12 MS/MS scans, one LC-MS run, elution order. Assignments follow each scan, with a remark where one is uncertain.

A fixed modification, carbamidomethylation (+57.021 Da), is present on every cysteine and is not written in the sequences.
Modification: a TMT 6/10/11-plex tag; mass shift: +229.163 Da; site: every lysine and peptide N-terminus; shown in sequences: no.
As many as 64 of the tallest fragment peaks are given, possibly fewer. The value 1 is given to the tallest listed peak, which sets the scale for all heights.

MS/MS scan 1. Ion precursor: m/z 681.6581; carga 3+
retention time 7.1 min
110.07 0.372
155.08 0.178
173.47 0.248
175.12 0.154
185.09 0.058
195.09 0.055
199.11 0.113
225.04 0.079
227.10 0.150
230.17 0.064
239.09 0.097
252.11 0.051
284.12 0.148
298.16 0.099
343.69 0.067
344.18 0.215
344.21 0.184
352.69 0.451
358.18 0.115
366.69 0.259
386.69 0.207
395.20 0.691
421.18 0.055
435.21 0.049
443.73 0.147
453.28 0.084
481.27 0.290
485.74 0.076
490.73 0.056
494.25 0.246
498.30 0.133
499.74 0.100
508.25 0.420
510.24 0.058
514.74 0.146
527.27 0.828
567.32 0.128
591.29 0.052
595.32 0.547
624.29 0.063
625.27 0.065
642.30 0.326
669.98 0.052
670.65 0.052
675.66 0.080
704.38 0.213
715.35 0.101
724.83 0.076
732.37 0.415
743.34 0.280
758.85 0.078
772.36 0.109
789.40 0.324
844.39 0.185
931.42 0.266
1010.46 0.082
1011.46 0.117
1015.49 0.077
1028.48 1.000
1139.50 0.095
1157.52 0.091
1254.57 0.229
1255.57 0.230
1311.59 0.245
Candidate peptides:
1. NHNHGPEPSTTN[Deamidated]GSHAR (99%)
Formula: C80[13C]4H128N29[15N]O30
Calculated mass: 2041.9517 Da
Precursor error: +0.4 ppm
Cleavages seen: 13 of 16
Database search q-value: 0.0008
Protein match: Sorting nexin MVP1 (CTHT_0072190, G0SFU7)
Precursor neutral mass: 2041.952 Da
Order not shown by the fragments: G13-A16
Annotation: Imm-H 110.07, internal GP 155.08, y1 175.12, internal PS 185.09, internal HG 195.09, internal PE-28 199.11, internal PE 227.10, whole tag 230.17, internal HN 252.11, internal GPE 284.12, b3(2+) 298.16, b1 344.21, b4-17(2+) 358.18, b4(2+) 366.69, b5-17(2+) 386.69, b5(2+) 395.20, internal HGPE 421.18, b6-17(2+) 435.21, b6(2+) 443.73, a2 453.28, b2 481.27, b7-17(2+) 499.74, b7(2+) 508.25, y5-17 510.24, y10(2+) 514.74, y5 527.27, a3 567.32, b9-18(2+) 591.29, b3 595.32, y6-18 624.29, y6-17 625.27, y6 642.30, prec-18(3+) 675.66, a4 704.38, b4-17 715.35, y14(2+) 724.83, b4 732.37, y7 743.34, b12(2+) 758.85, b5-17 772.36, b5 789.40, y8 844.39, y9 931.42, y10-18 1010.46, y10-17 1011.46, b7 1015.49, y10 1028.48, y11-18 1139.50, y11 1157.52, y12 1254.57, y12+i 1255.57, y13 1311.59

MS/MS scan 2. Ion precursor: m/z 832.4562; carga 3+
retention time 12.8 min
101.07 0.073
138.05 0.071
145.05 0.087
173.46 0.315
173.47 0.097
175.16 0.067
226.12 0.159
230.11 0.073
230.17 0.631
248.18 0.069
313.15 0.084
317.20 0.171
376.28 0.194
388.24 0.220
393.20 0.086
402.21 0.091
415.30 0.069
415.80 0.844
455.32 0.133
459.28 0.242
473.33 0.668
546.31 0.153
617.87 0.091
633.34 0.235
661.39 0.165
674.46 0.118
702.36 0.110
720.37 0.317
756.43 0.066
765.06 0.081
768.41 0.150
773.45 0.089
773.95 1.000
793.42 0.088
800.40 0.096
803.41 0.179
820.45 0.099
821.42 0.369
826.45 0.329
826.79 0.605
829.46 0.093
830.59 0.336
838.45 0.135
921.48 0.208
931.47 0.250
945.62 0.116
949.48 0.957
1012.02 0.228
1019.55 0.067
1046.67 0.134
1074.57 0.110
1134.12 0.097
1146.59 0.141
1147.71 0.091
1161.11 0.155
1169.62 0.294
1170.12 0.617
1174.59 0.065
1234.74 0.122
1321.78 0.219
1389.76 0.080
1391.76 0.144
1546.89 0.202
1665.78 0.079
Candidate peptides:
1. SAASSSTQPQSSTTDKPK (99%)
Formula: C96[13C]12H182N25[15N]3O38
Calculated mass: 2494.3483 Da
Precursor error: -0.6 ppm
Cleavages seen: 16 of 17
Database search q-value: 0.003
Protein match: Uncharacterized protein (CTHT_0055160, G0SBX7)
Precursor neutral mass: 2494.347 Da
Order not shown by the fragments: P9-Q10
Annotation: Imm-Q 101.07, internal QP 226.12, internal TQ 230.11, whole tag 230.17, internal PQS 313.15, b1 317.20, y1 376.28, b2 388.24, y3(2+) 415.80, y2-18 455.32, b3 459.28, y2 473.33, b4 546.31, y7(2+) 617.87, b5 633.34, y8(2+) 661.39, b6-18 702.36, b6 720.37, y10(2+) 773.95, a7 793.42, b7-18 803.41, b7 821.42, prec-18(3+) 826.45, prec-17(3+) 826.79, y11-17(2+) 829.46, y3 830.59, a8 921.48, b8-18 931.47, y4 945.62, b8 949.48, b16(2+) 1012.02, y5 1046.67, y6 1147.71, b10 1174.59, y7 1234.74, y8 1321.78, y10 1546.89, b15 1665.78

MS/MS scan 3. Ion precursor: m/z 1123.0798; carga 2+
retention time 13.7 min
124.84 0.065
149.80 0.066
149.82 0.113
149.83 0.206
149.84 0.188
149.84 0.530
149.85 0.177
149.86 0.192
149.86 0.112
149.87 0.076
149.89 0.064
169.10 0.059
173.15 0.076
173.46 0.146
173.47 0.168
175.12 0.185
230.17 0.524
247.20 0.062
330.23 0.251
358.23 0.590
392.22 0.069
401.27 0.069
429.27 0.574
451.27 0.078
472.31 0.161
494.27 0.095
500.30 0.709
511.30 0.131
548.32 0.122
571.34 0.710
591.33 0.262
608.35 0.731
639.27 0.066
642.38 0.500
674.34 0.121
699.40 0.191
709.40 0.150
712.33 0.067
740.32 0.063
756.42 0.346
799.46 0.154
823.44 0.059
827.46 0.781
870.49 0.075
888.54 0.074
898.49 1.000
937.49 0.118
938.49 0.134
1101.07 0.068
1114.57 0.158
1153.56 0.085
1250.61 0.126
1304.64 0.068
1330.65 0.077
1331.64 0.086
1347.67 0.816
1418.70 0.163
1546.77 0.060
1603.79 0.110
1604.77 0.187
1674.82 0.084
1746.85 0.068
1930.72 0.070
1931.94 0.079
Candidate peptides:
1. QAAAAGGAAPPSENNTPPPAAR (99%)
Formula: C92[13C]4H154N29[15N]O32
Calculated mass: 2244.1450 Da
Precursor error: +0.0 ppm
Cleavages seen: 17 of 21
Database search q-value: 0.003
Protein match: Eukaryotic translation initiation factor 3 subunit A (TIF32, G0SHB1)
Precursor neutral mass: 2244.145 Da
Order not shown by the fragments: S12-E13, P18-A21
Annotation: internal AP 169.10, y1 175.12, whole tag 230.17, a1 330.23, b1 358.23, a2 401.27, b2 429.27, a3 472.31, y5-17 494.27, b3 500.30, y5 511.30, b4 571.34, y6-17 591.33, y6 608.35, internal PPSENN 639.27, b5 642.38, y13(2+) 674.34, b6 699.40, y7 709.40, b7 756.42, a8 799.46, y8 823.44, b8 827.46, b9 898.49, y9 937.49, y9+i 938.49, prec-17(2+) 1114.57, y11 1153.56, y12 1250.61, y13 1347.67, y14 1418.70, y16 1546.77, y17 1603.79, y18 1674.82

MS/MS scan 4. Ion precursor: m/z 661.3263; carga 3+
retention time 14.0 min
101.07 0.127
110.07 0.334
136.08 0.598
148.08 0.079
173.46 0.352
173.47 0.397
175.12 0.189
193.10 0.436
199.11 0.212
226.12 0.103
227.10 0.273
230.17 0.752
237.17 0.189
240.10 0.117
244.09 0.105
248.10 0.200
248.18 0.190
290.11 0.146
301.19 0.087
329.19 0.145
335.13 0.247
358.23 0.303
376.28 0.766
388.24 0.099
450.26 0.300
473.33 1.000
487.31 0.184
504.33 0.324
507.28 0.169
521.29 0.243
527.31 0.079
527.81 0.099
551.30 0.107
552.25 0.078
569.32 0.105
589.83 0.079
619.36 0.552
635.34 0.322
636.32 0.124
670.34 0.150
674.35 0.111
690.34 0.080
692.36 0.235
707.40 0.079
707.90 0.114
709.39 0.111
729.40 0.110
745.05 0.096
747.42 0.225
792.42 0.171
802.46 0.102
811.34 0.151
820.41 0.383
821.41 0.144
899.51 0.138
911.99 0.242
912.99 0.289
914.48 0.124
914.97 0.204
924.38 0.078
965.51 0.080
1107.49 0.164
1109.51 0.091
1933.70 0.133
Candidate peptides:
1. QYNGQN[Deamidated]GDQQDQK (90%)
Formula: C76[13C]8H130N22[15N]2O31
Calculated mass: 1980.9543 Da
Precursor error: +1.4 ppm
Cleavages seen: 10 of 12
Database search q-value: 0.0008
Protein match: Methyltransferase-like protein (CTHT_0058360, G0SCT5)
Precursor neutral mass: 1980.957 Da
Order not shown by the fragments: N6-D8
Annotation: Imm-Q 101.07, Imm-Y 136.08, whole tag 230.17, internal YNG 335.13, b1 358.23, y1 376.28, y2-17 487.31, y2 504.33, b2 521.29, y3 619.36, b3 635.34, b4-18 674.35, b4 692.36, y4-18 729.40, y4 747.42, a5 792.42, b5 820.41, b8 1107.49

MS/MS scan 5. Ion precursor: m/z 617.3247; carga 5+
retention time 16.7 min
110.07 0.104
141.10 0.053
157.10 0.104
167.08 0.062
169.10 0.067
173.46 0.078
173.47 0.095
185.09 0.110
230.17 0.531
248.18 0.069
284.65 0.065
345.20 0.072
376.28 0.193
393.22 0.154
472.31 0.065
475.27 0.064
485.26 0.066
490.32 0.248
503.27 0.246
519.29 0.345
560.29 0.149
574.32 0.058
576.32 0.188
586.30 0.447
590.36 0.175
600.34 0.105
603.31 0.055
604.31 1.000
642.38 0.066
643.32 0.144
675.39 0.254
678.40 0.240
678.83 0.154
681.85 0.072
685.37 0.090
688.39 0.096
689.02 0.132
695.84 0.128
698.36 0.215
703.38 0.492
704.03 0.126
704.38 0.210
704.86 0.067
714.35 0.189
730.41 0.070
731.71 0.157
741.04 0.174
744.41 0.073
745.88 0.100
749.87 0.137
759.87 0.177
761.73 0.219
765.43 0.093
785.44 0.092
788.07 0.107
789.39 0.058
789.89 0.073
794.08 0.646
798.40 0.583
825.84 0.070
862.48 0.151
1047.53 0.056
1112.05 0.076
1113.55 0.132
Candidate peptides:
1. DGTTVPSENKPAAAGSEQPSSTNK plus a sodium ion in place of a proton (+21.982 Da), site not determined (90%)
Protein match: Alpha-1,2-mannosyltransferase-like protein (CTHT_0037130, G0S7Q1)
Precursor neutral mass: 3081.587 Da
Annotation: internal PA-28 141.10, internal PS-28 157.10, internal PS-18 167.08, internal PA 169.10, internal PS 185.09, whole tag 230.17, b1 345.20, y1 376.28, y2-18 472.31, a3 475.27, b3-18 485.26, y2 490.32, b3 503.27, a4 576.32, b4-18 586.30, b4 604.31, y10(2+) 643.32, a5 675.39, y4 678.40, y11(2+) 678.83, b5-18 685.37, internal SENK 688.39, b5 703.38, y12(2+) 714.35, b10(2+) 744.41, y13(2+) 749.87, y18(3+) 761.73, y5 765.43, internal PSENK 785.44, y14-18(2+) 789.39, y14-17(2+) 789.89, y19(3+) 794.08, y14(2+) 798.40, y6 862.48

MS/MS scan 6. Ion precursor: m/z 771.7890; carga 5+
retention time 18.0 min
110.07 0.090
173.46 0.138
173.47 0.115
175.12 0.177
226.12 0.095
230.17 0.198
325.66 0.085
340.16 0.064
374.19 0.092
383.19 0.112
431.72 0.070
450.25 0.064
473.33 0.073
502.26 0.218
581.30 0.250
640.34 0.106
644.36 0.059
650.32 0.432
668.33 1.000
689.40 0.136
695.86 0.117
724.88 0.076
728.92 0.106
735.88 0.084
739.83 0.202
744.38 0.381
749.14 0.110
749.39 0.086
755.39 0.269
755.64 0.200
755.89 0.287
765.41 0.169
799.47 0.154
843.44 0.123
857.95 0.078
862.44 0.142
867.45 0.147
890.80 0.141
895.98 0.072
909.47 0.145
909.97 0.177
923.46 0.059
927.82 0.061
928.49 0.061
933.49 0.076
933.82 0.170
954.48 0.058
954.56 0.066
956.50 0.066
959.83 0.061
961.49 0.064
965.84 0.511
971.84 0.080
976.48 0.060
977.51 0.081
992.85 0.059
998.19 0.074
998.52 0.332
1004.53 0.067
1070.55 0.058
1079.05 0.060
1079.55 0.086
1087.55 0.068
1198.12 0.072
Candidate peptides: none found
Precursor neutral mass: 3853.909 Da

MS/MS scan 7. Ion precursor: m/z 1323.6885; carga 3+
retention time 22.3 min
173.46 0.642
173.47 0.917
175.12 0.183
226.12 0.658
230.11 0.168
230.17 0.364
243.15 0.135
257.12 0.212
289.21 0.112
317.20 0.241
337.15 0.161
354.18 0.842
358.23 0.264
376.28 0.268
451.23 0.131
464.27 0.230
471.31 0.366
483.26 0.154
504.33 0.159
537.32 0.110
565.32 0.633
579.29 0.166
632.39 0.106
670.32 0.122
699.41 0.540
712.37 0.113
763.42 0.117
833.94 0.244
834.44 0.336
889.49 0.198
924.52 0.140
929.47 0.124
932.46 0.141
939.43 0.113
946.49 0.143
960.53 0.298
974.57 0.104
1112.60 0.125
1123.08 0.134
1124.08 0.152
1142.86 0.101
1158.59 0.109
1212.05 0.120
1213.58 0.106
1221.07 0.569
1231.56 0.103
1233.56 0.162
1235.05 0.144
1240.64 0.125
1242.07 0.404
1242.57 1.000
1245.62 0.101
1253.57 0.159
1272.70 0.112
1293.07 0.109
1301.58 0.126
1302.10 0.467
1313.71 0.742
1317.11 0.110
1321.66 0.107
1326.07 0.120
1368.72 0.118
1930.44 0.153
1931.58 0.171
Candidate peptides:
1. QLPMPQTSQQQQVPQQPQPQQPQQAQEQQK isolated at M+1 (95%)
Formula: C163[13C]8H277N49[15N]2O55S
Calculated mass: 3967.0376 Da
Cleavages seen: 15 of 29
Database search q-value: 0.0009
Protein match: ATP-dependent RNA helicase DHH1 (CTHT_0018310, G0S2S5)
Precursor neutral mass: 3968.044 Da (M+1 peak)
Order not shown by the fragments: P3-M4, P5-Q6, T7-S8, Q11-V13, P14-Q16, P17-Q18, P19-Q21, P22-Q24, Q26-E27
Annotation: whole tag 230.17, internal PQQ 354.18, b1 358.23, y1 376.28, internal PQQP 451.23, b2 471.31, y2 504.33, internal PQQPQ 579.29, y3 632.39, internal PQTSQQ 670.32, b4 699.41, y12(2+) 833.94, y12(2+)+i 834.44, y5 889.49, b6 924.52, y14(2+) 946.49, y6 960.53, b8 1112.60, y17(2+) 1123.08, y9 1313.71, b10 1368.72

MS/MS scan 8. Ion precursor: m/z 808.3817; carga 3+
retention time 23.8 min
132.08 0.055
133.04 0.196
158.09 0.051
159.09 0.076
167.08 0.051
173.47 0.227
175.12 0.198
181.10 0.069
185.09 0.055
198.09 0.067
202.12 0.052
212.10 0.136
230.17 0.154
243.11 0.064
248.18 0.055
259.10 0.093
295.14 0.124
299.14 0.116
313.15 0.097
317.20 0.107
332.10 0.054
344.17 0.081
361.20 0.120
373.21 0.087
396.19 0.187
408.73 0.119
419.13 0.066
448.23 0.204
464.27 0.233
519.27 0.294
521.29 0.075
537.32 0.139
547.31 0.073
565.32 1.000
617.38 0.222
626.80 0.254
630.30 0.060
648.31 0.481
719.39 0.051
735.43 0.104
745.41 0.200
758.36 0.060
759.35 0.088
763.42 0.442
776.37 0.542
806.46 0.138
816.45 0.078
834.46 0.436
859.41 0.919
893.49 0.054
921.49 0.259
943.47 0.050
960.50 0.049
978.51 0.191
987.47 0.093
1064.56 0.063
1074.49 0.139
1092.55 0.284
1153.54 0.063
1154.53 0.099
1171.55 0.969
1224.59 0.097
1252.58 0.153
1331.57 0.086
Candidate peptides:
1. SFTPTASGNCPSQT[Dehydrated]QEASWR (85%)
Formula: C100[13C]4H156N29[15N]O35S
Calculated mass: 2422.1175 Da
Precursor error: +2.4 ppm
Cleavages seen: 18 of 19
Protein match: Glucoamylase (CTHT_0002240, G0RZA2)
Precursor neutral mass: 2422.123 Da
Order not shown by the fragments: P4-T5
Annotation: Imm-C(cam) 133.04, y1-17 158.09, Imm-W 159.09, internal PS-18 167.08, y1 175.12, internal PS 185.09, internal QT[Dehydrated] 212.10, whole tag 230.17, internal SGN 259.10, internal PSQ-18 295.14, internal SQT[Dehydrated] 299.14, internal PSQ 313.15, b1 317.20, internal GNC 332.10, y2-17 344.17, y2 361.20, internal PSQT[Dehydrated] 396.19, internal SGNC 419.13, y3 448.23, b2 464.27, y4 519.27, a3 537.32, b3-18 547.31, b3 565.32, y5-18 630.30, y5 648.31, a5 735.43, b5-18 745.41, y6-18 758.36, y6-17 759.35, b5 763.42, y6 776.37, a6 806.46, b6-18 816.45, b6 834.46, y7 859.41, a7 893.49, b7 921.49, b8-18 960.50, b8 978.51, y8 987.47, a9 1064.56, y9 1074.49, b9 1092.55, y10-18 1153.54, y10-17 1154.53, y10 1171.55, a10 1224.59, b10 1252.58, y11 1331.57

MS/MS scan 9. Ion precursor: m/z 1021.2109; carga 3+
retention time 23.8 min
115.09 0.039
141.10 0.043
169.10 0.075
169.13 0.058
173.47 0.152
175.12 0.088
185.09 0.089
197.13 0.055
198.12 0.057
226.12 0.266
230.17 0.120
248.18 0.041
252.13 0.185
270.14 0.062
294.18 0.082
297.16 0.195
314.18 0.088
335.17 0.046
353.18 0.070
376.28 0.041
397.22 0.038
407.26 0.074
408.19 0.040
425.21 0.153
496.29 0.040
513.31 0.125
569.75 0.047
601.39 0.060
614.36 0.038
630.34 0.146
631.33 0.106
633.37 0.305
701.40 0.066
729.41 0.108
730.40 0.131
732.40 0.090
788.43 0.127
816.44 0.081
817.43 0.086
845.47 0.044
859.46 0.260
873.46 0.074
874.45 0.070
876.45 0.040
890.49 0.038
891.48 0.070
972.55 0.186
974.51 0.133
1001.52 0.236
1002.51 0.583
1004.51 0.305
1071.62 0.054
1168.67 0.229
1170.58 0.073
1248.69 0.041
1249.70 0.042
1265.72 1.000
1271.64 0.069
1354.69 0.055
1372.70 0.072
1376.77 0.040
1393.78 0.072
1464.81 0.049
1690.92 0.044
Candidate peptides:
1. N[Deamidated]ASQVSGQPATTPQAQPPVIASSTPLQR (65%)
2. NASQVSGQ[Deamidated]PATTPQAQPPVIASSTPLQR (15%)
3. NASQ[Deamidated]VSGQPATTPQAQPPVIASSTPLQR (10%)
Too few site-determining ions to place the modification firmly.
Protein match: MIF4G domain-containing protein (CTHT_0071550, G0SFP0)
Precursor neutral mass: 3060.611 Da
Annotation (first sequence): internal PA-28 141.10, internal PA 169.10, internal PV-28 169.13, y1 175.12, internal PV 197.13, internal QP-28 198.12, internal QP 226.12, whole tag 230.17, internal PAT-18 252.13, internal PAT 270.14, internal PPV 294.18, internal QPA 297.16, internal PPVI 407.26, internal PQAQ 425.21, y4-17 496.29, y4 513.31, y5 614.36, b4 631.33, y12(2+) 633.37, y6 701.40, b5 730.40, y7 788.43, b6 817.43, y16(2+) 845.47, y8 859.46, b7 874.45, y9 972.55, a8 974.51, b8 1002.51, y10 1071.62, y11 1168.67, y12-17 1248.69, y12-17+i 1249.70, y12 1265.72, b11 1271.64, b12-18 1354.69, b12 1372.70, y13 1393.78, y14 1464.81

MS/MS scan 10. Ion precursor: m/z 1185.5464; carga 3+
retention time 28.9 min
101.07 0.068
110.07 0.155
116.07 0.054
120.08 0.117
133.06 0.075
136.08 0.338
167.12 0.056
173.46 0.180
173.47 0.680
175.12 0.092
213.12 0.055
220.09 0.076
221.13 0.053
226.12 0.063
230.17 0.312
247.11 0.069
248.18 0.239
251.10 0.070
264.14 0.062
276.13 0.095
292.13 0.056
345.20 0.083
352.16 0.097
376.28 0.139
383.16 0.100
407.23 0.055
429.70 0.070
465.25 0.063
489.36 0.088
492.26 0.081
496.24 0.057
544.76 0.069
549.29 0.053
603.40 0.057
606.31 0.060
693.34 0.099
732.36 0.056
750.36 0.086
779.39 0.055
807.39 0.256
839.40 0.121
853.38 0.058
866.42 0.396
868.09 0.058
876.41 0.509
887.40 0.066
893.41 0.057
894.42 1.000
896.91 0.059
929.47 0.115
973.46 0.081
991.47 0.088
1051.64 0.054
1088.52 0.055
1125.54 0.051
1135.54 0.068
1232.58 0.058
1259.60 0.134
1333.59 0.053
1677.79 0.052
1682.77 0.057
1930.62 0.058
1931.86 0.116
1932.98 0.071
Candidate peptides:
1. DFGGSGGSPPPPPSGAQQFGHGAPSEYTFQYSN (90%)
Formula: C156[13C]4H221N40[15N]O52
Calculated mass: 3553.6014 Da
Precursor error: +4.5 ppm
Cleavages seen: 13 of 32
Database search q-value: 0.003
Protein match: Peptidase C14 caspase domain-containing protein (CTHT_0074520, G0SI51)
Precursor neutral mass: 3553.617 Da
Order not shown by the fragments: P11-Q30
Annotation: Imm-Q 101.07, Imm-H 110.07, Imm-F 120.08, y1 133.06, Imm-Y 136.08, y2 220.09, internal GAP 226.12, whole tag 230.17, internal YS 251.10, internal QY-28 264.14, internal QF 276.13, internal QY 292.13, b1 345.20, y3 383.16, b2 492.26, b3 549.29, b4 606.31, b5 693.34, b6-18 732.36, b6 750.36, a7 779.39, b7 807.39, a8 866.42, b8-18 876.41, b8 894.42, b9-18 973.46, b9 991.47, b10 1088.52

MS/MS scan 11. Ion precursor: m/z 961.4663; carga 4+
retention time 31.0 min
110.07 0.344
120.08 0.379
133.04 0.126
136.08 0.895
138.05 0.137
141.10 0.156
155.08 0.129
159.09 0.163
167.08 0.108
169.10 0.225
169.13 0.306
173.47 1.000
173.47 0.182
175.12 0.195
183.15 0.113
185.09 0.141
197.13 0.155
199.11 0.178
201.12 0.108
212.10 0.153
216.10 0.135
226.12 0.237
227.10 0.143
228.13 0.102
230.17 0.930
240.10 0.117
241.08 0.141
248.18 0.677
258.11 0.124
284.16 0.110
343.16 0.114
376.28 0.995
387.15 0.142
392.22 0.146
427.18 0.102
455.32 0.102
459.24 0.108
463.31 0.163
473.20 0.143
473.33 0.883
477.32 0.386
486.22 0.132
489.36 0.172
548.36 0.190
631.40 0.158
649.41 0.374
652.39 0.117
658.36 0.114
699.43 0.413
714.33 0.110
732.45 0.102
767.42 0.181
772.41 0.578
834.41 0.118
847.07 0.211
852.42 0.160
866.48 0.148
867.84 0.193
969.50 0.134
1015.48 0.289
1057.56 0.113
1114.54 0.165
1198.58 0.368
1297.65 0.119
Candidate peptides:
1. LGEENPVDDVPPSPEDLCCIM[Oxidation]YTSGSTGTPK isolated at M+3 (90%)
Formula: C157[13C]8H261N37[15N]2O59S3
Calculated mass: 3838.7993 Da
Cleavages seen: 8 of 30
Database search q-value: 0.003
Protein match: AMP-dependent synthetase/ligase domain-containing protein (CTHT_0030170, G0S3P9)
Precursor neutral mass: 3841.836 Da (M+3 peak)
Order not shown by the fragments: L1-E4, P6-D9, P11-S26, G28-T29
Annotation: Imm-C(cam) 133.04, Imm-Y 136.08, whole tag 230.17, y1 376.28, internal PVDD 427.18, y2-18 455.32, y2 473.33, y4 631.40, b4 658.36, y5 732.45, b5 772.41, b9 1198.58, b10 1297.65

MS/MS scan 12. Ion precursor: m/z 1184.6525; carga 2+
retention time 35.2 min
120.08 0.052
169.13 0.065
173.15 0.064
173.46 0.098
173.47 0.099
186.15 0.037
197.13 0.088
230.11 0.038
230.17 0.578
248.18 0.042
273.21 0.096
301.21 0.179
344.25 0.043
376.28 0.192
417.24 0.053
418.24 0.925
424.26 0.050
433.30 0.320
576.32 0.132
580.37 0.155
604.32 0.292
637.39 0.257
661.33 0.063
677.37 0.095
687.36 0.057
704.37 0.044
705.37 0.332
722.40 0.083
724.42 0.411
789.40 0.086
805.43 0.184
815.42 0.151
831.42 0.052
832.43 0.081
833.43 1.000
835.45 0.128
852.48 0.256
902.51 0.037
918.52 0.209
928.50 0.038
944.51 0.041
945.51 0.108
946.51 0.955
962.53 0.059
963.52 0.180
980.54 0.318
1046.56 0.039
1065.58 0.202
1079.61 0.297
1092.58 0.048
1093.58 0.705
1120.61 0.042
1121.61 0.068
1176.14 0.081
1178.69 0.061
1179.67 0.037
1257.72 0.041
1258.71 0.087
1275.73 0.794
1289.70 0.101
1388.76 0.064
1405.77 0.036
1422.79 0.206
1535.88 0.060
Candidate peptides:
1. AN[Deamidated]WTQLFPVVQQSGFGK isolated at M+2 (70%)
2. ANWTQ[Deamidated]LFPVVQQSGFGK isolated at M+2 (15%)
Protein match: Copper acquisition factor BIM1-like domain-containing protein (CTHT_0039950, G0S8Q3)
Precursor neutral mass: 2367.290 Da (M+2 peak)
Annotation (first sequence): Imm-F 120.08, whole tag 230.17, a1 273.21, b1 301.21, y1 376.28, internal PVVQ 424.26, y2 433.30, y3 580.37, y4 637.39, y5 724.42, b5 831.42, b5+i 832.43, b5+2i 833.43, y6-17 835.45, y6 852.48, b6 944.51, b6+i 945.51, b6+2i 946.51, y7-18 962.53, y7-17 963.52, y7 980.54, y8 1079.61, y10-18 1257.72, y10-17 1258.71, y10 1275.73, y11-17 1405.77, y11 1422.79, y12 1535.88

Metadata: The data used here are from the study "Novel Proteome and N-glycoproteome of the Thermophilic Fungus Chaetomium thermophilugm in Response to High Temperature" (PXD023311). Species: Thermochaetoides thermophila. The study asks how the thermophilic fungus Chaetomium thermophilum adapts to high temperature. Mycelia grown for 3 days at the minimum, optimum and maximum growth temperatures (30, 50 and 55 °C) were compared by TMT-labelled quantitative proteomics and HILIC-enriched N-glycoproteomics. Recorded for this sample: strain: CGMCC 3.17990; material: mycelium; medium: CCM medium; time: 3 days growth; temperature: 30, 50 and 55 °C mixed in one TMT set; fraction: 4. Digestion: trypsin. Instrument: Q Exactive Plus; fragmentation: HCD.